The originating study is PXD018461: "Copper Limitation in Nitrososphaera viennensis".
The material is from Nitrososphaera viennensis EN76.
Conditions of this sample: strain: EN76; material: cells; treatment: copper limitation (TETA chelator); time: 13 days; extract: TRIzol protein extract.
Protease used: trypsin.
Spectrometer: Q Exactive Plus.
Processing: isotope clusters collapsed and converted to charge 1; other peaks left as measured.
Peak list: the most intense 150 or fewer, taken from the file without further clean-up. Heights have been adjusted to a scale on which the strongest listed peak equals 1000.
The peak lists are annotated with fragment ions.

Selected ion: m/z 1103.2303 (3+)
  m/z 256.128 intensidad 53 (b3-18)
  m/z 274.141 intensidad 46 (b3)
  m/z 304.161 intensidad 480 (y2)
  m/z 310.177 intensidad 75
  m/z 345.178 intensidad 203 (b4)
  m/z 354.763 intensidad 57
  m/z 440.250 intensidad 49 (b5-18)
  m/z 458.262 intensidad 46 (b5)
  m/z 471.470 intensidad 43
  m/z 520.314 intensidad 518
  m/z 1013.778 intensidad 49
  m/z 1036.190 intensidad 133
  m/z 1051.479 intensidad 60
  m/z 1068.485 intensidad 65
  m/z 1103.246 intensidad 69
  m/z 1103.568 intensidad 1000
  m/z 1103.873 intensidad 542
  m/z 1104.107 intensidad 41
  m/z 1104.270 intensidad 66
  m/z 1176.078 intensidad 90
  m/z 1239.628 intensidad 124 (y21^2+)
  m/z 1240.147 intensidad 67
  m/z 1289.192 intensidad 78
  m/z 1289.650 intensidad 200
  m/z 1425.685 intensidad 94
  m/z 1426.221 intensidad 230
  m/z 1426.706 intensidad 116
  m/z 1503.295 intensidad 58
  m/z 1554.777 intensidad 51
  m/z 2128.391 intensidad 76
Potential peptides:
  TTAALC(+57.02)IVKELFGTSWRDNVLQLNASDER - 60%